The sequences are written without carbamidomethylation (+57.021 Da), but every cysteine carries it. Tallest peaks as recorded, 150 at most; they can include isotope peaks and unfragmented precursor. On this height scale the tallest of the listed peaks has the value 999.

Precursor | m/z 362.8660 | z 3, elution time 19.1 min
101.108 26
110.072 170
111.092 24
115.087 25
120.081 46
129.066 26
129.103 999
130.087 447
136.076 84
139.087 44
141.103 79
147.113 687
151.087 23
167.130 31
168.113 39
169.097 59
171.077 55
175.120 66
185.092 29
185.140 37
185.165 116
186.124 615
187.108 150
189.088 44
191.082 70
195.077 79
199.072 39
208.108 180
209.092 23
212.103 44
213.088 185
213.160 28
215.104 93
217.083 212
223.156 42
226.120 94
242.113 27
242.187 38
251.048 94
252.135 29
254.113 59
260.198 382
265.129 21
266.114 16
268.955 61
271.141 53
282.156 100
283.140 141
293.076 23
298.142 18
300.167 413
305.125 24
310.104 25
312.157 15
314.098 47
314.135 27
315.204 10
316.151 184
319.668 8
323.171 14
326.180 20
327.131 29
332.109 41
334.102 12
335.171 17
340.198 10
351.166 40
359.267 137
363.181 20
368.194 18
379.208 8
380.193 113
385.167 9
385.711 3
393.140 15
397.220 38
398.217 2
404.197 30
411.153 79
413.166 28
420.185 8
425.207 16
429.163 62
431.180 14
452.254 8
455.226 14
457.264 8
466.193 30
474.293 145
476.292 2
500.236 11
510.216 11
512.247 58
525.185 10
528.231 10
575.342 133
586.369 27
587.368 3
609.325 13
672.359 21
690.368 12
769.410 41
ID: GKNPDTDVIK
Estimated probability: 99%
Other contenders: none in contention
Chemical formula: C46H79N13O17; Explained intensity: 74%; Bonds covered: 8 of 9; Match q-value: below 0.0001
Peaks accounted for: 101.11 (imm K) | 129.10 (y1-H2O) | 130.09 (y1-NH3) | 147.11 (y1) | 168.11 (b2-H2O) | 169.10 (b2-NH3) | 185.09 (int PD-CO) | 185.17 (int VI-CO) | 186.12 (b2) | 187.11 (int DV-CO) | 189.09 (int DT-CO) | 199.07 (int DT-H2O) | 212.10 (int NP) | 213.09 (int PD) | 213.16 (int VI) | 215.10 (int DV) | 217.08 (int DT) | 242.19 (y2-H2O) | 260.20 (y2) | 282.16 (b3-H2O) | 283.14 (b3-NH3) | 298.14 (int TDV-H2O) | 300.17 (b3) | 314.10 (int DTD-H2O) | 314.14 (int PDT) | 316.15 (int TDV) | 327.13 (int NPD) | 332.11 (int DTD) | 340.20 (int KNP) | 359.27 (y3) | 379.21 (b4-H2O) | 380.19 (b4-NH3) | 397.22 (b4) | 429.16 (int PDTD) | 431.18 (int DTDV) | 455.23 (int KNPD) | 457.26 (y4-NH3) | 474.29 (y4) | 512.25 (b5) | 528.23 (int PDTDV) | 575.34 (y5) | 672.36 (y6-H2O) | 690.37 (y6) | 769.41 (y7-H2O)

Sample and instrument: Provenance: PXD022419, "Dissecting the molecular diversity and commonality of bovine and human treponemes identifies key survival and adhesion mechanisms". Sample details: material: cell pellet. enzyme=trypsin. Source instrument: Q Exactive.